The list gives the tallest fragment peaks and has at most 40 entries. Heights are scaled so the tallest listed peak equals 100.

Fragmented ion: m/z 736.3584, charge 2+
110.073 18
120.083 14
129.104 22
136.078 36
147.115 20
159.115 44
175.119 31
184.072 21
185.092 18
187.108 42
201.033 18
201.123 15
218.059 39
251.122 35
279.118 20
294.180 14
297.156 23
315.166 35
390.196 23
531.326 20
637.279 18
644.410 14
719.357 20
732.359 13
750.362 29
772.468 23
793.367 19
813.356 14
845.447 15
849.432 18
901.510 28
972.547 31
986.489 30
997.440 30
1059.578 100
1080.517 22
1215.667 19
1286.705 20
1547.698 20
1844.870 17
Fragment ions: 175.119: y(1) +R, 793.367: y(7), 1080.517: y(10) +SSI, 279.118: b(2) +MF, 251.122: a(2), 120.083: F immonium
Likeliest peptide: MFLSSISDVSTER
P(correct): 0.90
Formula: C62H102N16O23S; Precursor error: -0.1 ppm; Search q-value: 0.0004; Neutral mass: 1470.702 Da; Order not shown by the fragments: M1-F2, S4-I6, S7-E12

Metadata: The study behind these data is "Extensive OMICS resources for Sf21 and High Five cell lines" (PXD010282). Species listed for the study: Spodoptera frugiperda and Trichoplusia ni. Conditions of this sample: strain: Sf21; material: cells; extract: tryptic peptides, high pH reversed-phase prefractionated; method: MaxQuant Andromeda peak list, HCD FTMS. Enzyme used for proteolysis: trypsin. Fragment m/z values are singly charged equivalents where a charge could be assigned, and as recorded otherwise.